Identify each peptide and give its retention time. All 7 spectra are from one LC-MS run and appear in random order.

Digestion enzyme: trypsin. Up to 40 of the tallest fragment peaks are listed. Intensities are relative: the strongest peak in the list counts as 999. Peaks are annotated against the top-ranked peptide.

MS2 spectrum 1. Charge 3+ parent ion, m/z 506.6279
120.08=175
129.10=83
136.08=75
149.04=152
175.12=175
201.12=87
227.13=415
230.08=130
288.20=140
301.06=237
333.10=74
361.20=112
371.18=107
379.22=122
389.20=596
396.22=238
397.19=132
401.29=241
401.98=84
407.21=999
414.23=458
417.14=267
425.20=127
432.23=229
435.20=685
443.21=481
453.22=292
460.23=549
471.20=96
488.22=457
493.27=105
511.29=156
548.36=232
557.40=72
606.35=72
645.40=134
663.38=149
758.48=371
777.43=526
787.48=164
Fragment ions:
175.12 → y1 +R
288.20 → y2 +I
401.29 → y3 +I
548.36 → y4 +F
663.38 → y5 +D
777.43 → y6 +N
511.29 → b5-H2O
120.08 → F immonium
Likeliest peptide: INTLSLVNDFIIR 0.99
Retention time: 73.9 min

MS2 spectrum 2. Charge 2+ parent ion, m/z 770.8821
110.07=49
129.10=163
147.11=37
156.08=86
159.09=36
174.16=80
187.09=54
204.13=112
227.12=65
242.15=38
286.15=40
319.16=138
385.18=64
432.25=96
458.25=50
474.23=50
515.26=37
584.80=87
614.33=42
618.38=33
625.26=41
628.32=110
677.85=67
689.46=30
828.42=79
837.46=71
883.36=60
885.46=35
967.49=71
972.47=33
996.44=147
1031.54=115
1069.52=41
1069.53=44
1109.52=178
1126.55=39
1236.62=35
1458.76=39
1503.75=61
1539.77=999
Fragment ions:
204.13 → y2 +GK
319.16 → y3 +N[+0.9840]
432.25 → y4 +I
1031.54 → y10
584.80 → y11 2+ +H
628.32 → y12 2+ +S
677.85 → y13 2+ +V
625.26 → b6
883.36 → b9 +GSN
996.44 → b10 +L
1109.52 → b11 +I
129.10 → y1-H2O
110.07 → H immonium
Likeliest peptide: GEVSHDGSNLIIN[+0.9840]GK 0.99
Retention time: 12.7 min

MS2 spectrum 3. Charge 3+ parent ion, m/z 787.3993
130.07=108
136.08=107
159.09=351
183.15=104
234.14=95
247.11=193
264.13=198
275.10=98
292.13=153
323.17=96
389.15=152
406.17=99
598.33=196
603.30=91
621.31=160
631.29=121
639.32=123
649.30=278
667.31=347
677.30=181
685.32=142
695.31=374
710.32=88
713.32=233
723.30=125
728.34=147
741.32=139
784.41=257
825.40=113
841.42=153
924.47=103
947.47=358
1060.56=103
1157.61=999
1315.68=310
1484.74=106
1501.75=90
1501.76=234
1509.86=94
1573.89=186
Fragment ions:
234.14 → y2 +SK
598.33 → y6
784.41 → y7 +W
947.47 → y8 +Y
1060.56 → y9 +L
1157.61 → y10 +P
1315.68 → y12 +GT
1501.76 → y13 +W
292.13 → b2 +QY
406.17 → b3 +N
1484.74 → y13-NH3
275.10 → b2-NH3
389.15 → b3-NH3
728.34 → b7-H2O
841.42 → b8-H2O
264.13 → a2
136.08 → Y immonium
159.09 → W immonium
Likeliest peptide: QYNPAATIWGTPLYWGHAVSK 0.99
Retention time: 57.6 min

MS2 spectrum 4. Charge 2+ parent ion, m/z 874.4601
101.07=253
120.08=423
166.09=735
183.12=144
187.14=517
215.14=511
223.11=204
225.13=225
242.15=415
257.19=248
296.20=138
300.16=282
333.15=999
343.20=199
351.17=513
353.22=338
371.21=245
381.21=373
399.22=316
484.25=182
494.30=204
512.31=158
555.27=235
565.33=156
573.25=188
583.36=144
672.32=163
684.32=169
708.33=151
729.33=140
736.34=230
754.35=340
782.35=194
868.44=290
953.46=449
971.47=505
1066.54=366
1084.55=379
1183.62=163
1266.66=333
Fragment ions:
166.09 → y1 +F
223.11 → y2 +G
351.17 → y3 +Q
300.16 → b3 +ELG
399.22 → b4 +V
512.31 → b5 +L
971.47 → b10
1084.55 → b11 +I
1183.62 → b12 +V
333.15 → y3-H2O
225.13 → b2-H2O
381.21 → b4-H2O
494.30 → b5-H2O
565.33 → b6-H2O
953.46 → b10-H2O
1066.54 → b11-H2O
1266.66 → b13-H2O
215.14 → a2
242.15 → internal-IQ
343.20 → internal-TIQ
101.07 → Q immonium
120.08 → F immonium
Likeliest peptide: ELGVLADGDTIVTIQGF 0.99
Retention time: 83.2 min

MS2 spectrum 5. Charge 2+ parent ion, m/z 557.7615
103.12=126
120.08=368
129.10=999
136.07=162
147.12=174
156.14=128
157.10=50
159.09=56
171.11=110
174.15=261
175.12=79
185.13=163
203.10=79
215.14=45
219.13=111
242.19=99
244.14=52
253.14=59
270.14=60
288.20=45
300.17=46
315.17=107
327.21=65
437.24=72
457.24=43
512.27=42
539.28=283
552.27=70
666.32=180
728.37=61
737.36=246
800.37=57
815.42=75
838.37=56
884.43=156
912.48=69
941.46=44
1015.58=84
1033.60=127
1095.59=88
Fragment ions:
175.12 → y1 +R
552.27 → y4 +DYV
666.32 → y5 +N
737.36 → y6 +A
884.43 → y7 +F
203.10 → a2
120.08 → F immonium
136.07 → Y immonium
Likeliest peptide: ETFANDYVR 0.99
Retention time: 15.8 min

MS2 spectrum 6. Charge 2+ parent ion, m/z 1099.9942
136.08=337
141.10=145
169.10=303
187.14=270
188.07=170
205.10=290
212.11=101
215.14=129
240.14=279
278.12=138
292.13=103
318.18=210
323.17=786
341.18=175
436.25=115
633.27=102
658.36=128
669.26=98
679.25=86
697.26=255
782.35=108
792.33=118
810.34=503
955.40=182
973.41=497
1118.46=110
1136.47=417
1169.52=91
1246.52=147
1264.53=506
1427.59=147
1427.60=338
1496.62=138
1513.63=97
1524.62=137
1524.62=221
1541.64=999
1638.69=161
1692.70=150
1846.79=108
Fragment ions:
205.10 → y1 +W
318.18 → y2 +I
658.36 → y6
697.26 → b5
810.34 → b6 +L
973.41 → b7 +Y
1136.47 → b8 +Y
1264.53 → b9 +Q
1427.59 → b10 +Y
1541.64 → b11 +N
1638.69 → b12 +P
679.25 → b5-H2O
792.33 → b6-H2O
955.40 → b7-H2O
1118.46 → b8-H2O
1246.52 → b9-H2O
1524.62 → b11-NH3
1692.70 → b13-NH3
669.26 → a5
782.35 → a6
1513.63 → a11
141.10 → internal-PA-CO
169.10 → internal-PA
215.14 → internal-TI
292.13 → internal-YQ
341.18 → internal-PAAT
136.08 → Y immonium
Likeliest peptide: EEDWHLYYQYNPAATIW 0.99
Retention time: 69.6 min

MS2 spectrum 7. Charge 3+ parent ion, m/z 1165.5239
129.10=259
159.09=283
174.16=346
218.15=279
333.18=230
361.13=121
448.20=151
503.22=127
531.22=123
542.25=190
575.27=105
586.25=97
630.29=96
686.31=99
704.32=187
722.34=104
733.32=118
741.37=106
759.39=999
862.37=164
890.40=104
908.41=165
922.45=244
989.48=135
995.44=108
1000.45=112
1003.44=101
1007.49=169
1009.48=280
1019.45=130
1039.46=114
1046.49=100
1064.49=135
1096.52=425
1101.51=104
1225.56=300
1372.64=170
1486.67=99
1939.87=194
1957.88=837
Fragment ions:
218.15 → y2 +AK
333.18 → y3 +N[+0.9840]
448.20 → y4 +D
759.39 → y7 +PTL
922.45 → y8 +Y
1009.48 → y9 +S
1096.52 → y10 +S
1225.56 → y11 +E
1372.64 → y12 +F
1486.67 → y13 +N
1957.88 → y18
361.13 → b4
575.27 → b6 +IT
722.34 → b7 +F
908.41 → b8 +W
1007.49 → b9 +V
129.10 → y1-H2O
741.37 → y7-H2O
1939.87 → y18-H2O
704.32 → b7-H2O
890.40 → b8-H2O
989.48 → b9-H2O
1046.49 → b10-H2O
542.25 → internal-PTLDN[+0.9840]
159.09 → W immonium
Likeliest peptide: GSTDITFWVGETGWPTDGTNFESSYPTLDN[+0.9840]AK 0.99
Retention time: 76.6 min